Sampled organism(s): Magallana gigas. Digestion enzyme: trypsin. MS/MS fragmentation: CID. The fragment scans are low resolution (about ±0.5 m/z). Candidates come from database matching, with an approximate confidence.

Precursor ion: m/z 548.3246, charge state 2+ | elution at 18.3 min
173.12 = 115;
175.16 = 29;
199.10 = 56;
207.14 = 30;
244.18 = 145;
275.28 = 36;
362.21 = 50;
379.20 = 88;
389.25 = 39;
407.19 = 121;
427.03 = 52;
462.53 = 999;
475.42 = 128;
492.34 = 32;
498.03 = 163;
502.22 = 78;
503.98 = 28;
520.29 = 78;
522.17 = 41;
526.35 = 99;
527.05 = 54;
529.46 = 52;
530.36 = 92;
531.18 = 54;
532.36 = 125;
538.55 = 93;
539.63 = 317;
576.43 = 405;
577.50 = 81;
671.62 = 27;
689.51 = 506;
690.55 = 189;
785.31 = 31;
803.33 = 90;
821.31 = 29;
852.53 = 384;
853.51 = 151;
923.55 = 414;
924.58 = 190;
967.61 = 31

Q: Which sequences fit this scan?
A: TAAYITSIKK
Match probability: 99%
Competing matches: none found

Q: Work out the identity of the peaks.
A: 173.12 -> b2+, 244.18 -> b3+, 275.28 -> y2+, 379.20 -> a4+, 389.25 -> b4-H2O+, 407.19 -> b4+, 427.03 -> y7++, 462.53 -> y8++, 475.42 -> y4+, 492.34 -> a5+, 498.03 -> y9++, 502.22 -> b5-H2O+, 520.29 -> b5+, 539.63 -> precursor-H2O++, 576.43 -> y5+, 577.50 -> y5+ 13C, 671.62 -> y6-H2O+, 689.51 -> y6+, 690.55 -> y6+ 13C, 852.53 -> y7+, 853.51 -> y7+ 13C, 923.55 -> y8+, 924.58 -> y8+ 13C

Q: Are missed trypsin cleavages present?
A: 1 missed, following K9.

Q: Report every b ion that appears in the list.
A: b2, b3, b4 and b5.